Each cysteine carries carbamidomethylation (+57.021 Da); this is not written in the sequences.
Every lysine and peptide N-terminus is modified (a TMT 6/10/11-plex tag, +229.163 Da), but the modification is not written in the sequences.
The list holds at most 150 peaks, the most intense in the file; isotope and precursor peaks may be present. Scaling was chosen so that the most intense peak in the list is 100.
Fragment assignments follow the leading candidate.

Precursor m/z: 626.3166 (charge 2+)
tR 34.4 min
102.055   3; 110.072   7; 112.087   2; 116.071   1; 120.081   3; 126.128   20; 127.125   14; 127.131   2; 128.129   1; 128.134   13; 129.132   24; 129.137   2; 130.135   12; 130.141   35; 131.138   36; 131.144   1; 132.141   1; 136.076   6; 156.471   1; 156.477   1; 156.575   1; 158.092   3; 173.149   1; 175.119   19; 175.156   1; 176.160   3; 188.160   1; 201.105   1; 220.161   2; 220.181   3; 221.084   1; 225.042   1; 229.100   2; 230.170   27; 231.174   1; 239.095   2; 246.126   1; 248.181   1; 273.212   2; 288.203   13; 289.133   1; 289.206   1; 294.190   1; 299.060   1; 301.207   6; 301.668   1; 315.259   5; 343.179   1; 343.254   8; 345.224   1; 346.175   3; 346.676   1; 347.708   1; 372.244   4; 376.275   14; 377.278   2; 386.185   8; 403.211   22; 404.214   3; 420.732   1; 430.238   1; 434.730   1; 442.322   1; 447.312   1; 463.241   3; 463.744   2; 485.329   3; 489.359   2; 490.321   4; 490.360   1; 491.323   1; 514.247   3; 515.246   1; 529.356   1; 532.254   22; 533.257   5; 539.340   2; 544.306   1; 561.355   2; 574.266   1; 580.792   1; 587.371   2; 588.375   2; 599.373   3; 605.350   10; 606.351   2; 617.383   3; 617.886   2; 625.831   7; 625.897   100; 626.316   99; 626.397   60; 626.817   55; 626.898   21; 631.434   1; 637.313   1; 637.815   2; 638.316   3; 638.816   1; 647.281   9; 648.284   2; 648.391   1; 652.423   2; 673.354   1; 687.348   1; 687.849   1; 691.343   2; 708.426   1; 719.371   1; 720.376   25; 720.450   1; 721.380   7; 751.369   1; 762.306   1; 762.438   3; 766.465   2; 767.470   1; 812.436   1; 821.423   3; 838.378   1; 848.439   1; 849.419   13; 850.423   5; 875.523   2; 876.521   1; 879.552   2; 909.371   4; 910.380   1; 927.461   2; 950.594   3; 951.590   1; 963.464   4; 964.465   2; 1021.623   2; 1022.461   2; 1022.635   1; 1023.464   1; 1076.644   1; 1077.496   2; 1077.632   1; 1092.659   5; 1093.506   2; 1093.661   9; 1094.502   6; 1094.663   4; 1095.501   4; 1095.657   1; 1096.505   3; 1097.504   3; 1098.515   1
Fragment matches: E immonium 102.055, R-NH3 immonium 112.087, F immonium 120.081, reporter 126.128, reporter 127.125, reporter 127.131, reporter 128.129, reporter 128.134, reporter 129.132, reporter 129.137, reporter 130.135, reporter 130.141, reporter 131.138, reporter 131.144, reporter isotope 132.141, y(1)-NH3 158.092, y(1) 175.119, internal PM-CO 201.105, internal PM 229.100, tag ion 230.170, tag ion isotope 231.174, y(2)-NH3 289.133, a(1) 315.259, b(1) 343.254, y(3)-NH3 386.185, y(3) 403.211, y(3) isotope 404.214, b(2) 490.321, b(2) isotope 491.323, y(4)-H2O 514.247, y(4)-H2O isotope 515.246, y(4) 532.254, y(4) isotope 533.257, b(3) 605.350, b(3) isotope 606.351, precursor(2+) 626.316, precursor(2+) isotope 626.817, y(5) 647.281, y(5) isotope 648.284, b(4) 720.376, b(4) isotope 721.380, y(6) 762.306, a(5) 821.423, b(5) 849.419, b(5) isotope 850.423, y(7) 909.371, y(7) isotope 910.380
Ranked matches:
1. LFDDEPMR, very strong
PTMs: only the fixed ones
Precursor error: +1.5 ppm
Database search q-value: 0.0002

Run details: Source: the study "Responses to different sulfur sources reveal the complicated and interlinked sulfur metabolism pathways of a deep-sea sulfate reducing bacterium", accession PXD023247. Derived from Oceanidesulfovibrio marinus. Experimental condition: run type: fraction series; strain: CS1; material: cells. Proteins were proteolysed with trypsin. Peptides were fragmented with HCD and the spectra were recorded on Q Exactive Plus.